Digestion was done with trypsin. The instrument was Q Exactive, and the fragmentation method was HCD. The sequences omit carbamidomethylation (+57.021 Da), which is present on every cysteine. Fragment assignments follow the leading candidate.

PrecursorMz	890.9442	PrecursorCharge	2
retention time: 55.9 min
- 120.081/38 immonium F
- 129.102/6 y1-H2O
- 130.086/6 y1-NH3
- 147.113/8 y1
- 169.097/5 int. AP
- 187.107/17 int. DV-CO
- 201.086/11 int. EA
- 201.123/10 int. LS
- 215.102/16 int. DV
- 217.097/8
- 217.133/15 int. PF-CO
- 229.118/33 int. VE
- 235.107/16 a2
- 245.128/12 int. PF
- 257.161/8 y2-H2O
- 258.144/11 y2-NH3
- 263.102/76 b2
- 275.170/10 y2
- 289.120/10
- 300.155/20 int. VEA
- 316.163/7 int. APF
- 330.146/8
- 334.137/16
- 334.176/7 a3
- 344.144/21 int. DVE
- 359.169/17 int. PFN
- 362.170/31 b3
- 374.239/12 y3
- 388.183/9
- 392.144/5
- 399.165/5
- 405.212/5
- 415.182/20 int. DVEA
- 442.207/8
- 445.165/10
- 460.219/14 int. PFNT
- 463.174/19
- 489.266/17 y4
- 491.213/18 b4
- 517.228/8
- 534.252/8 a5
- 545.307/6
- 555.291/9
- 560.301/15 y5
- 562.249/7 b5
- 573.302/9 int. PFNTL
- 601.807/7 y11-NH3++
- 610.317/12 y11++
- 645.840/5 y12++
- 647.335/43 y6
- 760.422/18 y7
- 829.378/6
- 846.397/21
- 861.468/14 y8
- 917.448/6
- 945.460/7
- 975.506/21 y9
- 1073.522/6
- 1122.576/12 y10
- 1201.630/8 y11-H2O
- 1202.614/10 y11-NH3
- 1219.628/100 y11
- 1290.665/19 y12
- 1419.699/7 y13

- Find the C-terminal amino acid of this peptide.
  Lysine (K)

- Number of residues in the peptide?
  The peptide has 16 residues.

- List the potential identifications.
  FDVEAPFNTLSADVQK, very high

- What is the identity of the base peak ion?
  m/z: 1219.628 | Ion: y11 | Description: the last 11 residues (PFNTLSADVQK), charge 1+

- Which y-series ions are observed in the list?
  y1, y2, y3, y4, y5, y6, y7, y8, y9, y10, y11, y12 and y13.

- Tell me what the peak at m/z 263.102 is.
  At m/z 263.102: b2, corresponding to the first 2 residues (FD), charge 1+.